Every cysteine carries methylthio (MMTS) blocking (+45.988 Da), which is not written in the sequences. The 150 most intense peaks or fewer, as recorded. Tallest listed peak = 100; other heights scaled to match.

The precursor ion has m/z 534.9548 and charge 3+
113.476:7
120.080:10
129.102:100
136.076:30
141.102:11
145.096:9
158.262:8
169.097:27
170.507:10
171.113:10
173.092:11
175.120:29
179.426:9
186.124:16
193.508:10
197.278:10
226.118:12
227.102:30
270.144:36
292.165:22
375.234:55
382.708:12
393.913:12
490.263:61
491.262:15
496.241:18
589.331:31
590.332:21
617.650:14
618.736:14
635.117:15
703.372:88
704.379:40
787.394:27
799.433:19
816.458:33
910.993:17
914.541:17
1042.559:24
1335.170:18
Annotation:
| m/z | ion |
|---|---|
| 136.076 | imm. Y |
| 141.102 | int(PA-CO) |
| 145.096 | int(AT-CO) |
| 169.097 | int(PA) |
| 173.092 | int(AT) |
| 175.120 | y1 |
| 227.102 | int(PE) |
| 270.144 | int(PAT) |
| 292.165 | b2 |
| 375.234 | y3 |
| 490.263 | y4 |
| 491.262 | y4 isotope |
| 496.241 | int(PATPE) |
| 589.331 | y5 |
| 590.332 | y5 isotope |
| 703.372 | y6 |
| 704.379 | y6 isotope |
| 787.394 | b7 |
| 799.433 | y7-NH3 |
| 816.458 | y7 |
| 1042.559 | y9 |
Possible peptides:
#1 YKPATPEINVDTVR: 0.98
Formula: C71H115N19O23
Calculated monoisotopic mass: 1601.8413 Da
Precursor mass error: +0.8 ppm
Matched intensity: 66%
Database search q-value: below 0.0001
Protein: protein disulfide-isomerase (LOC103513225, A0A3Q0J1G5)
Measured neutral mass: 1601.843 Da
Residues whose order the peaks leave open: Y1-K2, P3-T5, P6-E7, T12-V13

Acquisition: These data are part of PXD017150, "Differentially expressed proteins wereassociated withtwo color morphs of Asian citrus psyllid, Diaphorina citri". Sample: Diaphorina citri. The proteins underwent trypsin digestion. The measurements were made on Q Exactive.